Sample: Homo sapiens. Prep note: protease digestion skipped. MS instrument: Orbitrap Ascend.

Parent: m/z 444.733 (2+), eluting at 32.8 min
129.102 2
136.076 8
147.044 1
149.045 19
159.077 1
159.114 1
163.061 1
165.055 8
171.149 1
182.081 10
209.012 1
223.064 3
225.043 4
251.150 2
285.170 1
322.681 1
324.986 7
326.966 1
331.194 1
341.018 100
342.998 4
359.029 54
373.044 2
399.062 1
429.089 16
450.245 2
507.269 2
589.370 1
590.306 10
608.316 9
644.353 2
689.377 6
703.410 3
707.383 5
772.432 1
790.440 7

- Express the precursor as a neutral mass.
  The m/z less the proton mass (1.00728), all multiplied by 2, is 887.451 Da.

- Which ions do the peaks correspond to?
  immonium Y 136.08; y1 182.08; b2 251.15; b5 450.25; b6 507.27; b7-H2O 590.31; b7 608.32; b8-H2O 689.38; b8 707.38

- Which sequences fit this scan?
  IHGAAGTVY (prob. 0.99)

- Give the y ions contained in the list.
  y1.